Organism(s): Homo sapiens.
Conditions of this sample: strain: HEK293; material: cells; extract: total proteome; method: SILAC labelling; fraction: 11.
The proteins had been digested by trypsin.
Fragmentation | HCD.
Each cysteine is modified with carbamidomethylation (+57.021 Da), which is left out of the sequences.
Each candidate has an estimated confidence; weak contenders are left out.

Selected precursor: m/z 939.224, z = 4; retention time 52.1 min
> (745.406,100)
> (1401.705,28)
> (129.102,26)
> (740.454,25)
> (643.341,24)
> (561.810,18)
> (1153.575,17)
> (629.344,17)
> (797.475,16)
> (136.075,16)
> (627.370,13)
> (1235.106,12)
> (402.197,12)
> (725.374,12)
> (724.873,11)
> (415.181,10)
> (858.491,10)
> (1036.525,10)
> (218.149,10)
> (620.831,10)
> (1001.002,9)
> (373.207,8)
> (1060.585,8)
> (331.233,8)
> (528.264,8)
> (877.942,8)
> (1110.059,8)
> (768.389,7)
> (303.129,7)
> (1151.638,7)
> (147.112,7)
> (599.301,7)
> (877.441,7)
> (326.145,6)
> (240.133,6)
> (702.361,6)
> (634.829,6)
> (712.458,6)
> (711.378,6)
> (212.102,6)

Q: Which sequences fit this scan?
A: KRGWVLGPNNYYSFASQQQKPEDTTIPSTELAK - 0.99

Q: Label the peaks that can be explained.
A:
y(7)	745.41
y(13)	1401.71
y(1)-H2O	129.10
b(6)	740.45
b(11)++	643.34
b(10)++	561.81
y(21)++	1153.58
b(7)	797.48
imm. Y	136.08
b(5)	627.37
y(22)++	1235.11
b(12)++ 13C	725.37
b(12)++	724.87
int PSTE	415.18
y(8)	858.49
y(19)++	1036.53
y(2)	218.15
y(18)++	1001.00
y(7)++	373.21
y(10)	1060.59
y(3)	331.23
int PSTEL	528.26
b(15)++ 13C	877.94
y(20)++	1110.06
b(13)++	768.39
y(1)	147.11
int PSTELA	599.30
b(15)++	877.44
int PNN	326.15
b(11)-NH3++	634.83
a(6)	712.46
int PN	212.10

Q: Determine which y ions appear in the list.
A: y1, y2, y3, y7, y8, y10, y13, y18, y19, y20, y21 and y22.

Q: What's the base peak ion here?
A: m/z 745.406: y(7), the last 7 residues (PSTELAK), charge 1+.

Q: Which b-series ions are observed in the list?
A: b5, b6, b7, b10, b11, b12, b13 and b15.

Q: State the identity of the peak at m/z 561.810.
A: That's b(10)++ at m/z 561.810, in other words the first 10 residues (KRGWVLGPNN), charge 2+.